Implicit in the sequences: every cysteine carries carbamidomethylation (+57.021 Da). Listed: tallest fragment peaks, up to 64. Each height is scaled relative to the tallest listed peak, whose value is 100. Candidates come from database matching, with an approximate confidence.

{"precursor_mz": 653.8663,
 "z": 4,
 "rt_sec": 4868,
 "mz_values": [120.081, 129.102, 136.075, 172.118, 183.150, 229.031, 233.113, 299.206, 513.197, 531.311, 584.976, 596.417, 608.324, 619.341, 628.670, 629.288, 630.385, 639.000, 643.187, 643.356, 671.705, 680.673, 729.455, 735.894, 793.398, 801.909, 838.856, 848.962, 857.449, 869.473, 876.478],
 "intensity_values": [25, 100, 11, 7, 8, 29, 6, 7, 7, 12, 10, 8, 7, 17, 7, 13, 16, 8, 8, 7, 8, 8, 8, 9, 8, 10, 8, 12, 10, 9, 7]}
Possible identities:
1. KDDNGVPFVRTIQDKGIVVGIKVD - 90%
Mods: none
Elemental formula: C116H194N32O36
Calculated monoisotopic mass: 2611.4334 Da
Precursor error: +1.0 ppm
Bond coverage: 8 of 23
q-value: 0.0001
Observed mass: 2611.436 Da
Order not shown by the fragments: K1-V6, P7-Q13, G16-I17, G20-K22, V23-D24
Assignments: imm F (120.081), y2 (233.113), int. KGI (299.206), b5-NH3 (513.197), y5 (531.311), b17³⁺ (628.670), b6 (629.288), y6 (630.385), y7 (729.455), b13²⁺ (735.894), b14²⁺ (793.398), b15²⁺ (857.449)

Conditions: The biological material was derived from Homo sapiens. The sample: material: frontal cortex; clinical group: Alzheimer's disease. Protease for the digest: Lys-N. The measurements used Orbitrap Eclipse as the mass spectrometer and HCD for fragmentation.